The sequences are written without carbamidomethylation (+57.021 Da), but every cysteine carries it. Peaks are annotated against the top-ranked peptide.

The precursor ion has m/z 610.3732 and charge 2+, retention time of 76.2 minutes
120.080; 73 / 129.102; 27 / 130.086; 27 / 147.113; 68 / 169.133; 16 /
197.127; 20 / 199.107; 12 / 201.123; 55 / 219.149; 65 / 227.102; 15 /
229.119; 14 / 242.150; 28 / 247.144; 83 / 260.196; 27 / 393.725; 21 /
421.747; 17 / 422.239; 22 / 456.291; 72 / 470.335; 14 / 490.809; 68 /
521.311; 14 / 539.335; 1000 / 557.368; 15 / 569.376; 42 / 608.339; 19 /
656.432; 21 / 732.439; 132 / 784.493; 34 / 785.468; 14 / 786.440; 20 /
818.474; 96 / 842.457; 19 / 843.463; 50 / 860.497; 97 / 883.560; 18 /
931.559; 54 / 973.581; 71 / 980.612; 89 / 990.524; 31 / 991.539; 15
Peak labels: 539.34 -> y10 2+, 980.61 -> y9, 490.81 -> y9 2+, 147.11 -> y1, 784.49 -> y7, 130.09 -> y1-NH3, 129.10 -> y1-H2O, 260.20 -> y2, 422.24 -> internal PPVQ, 656.43 -> y6, 197.13 -> internal PV, 608.34 -> internal PPVQVS, 883.56 -> y8, 169.13 -> internal PV-CO, 557.37 -> y5, 470.34 -> y4
Assignment: [Carbamyl]-VPPVQVSPLIK - 90%
Mods: carbamylation on the N-terminus | Molecular formula: C57H98N14O15 | Monoisotopic mass: 1218.7336 Da | Error: -1.4 ppm | Intensity explained: 57% | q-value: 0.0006 | Protein match: ATP synthase F(0) complex subunit e, mitochondrial (ATP5ME, P56385) | Location: 2-12 | Organism: Homo sapiens | Order not fixed by the main ion series: P8-L9

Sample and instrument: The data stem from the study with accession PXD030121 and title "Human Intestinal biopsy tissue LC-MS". Sample organism: Homo sapiens. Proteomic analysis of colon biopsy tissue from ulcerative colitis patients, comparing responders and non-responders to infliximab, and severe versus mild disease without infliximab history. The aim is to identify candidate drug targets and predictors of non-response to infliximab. Recorded for this sample: material: colon biopsy tissue; clinical group: severe ulcerative colitis; treatment: none (no infliximab history). The peptides come from proteins digested with trypsin. Spectra from Orbitrap Exploris 480, fragmentation method HCD.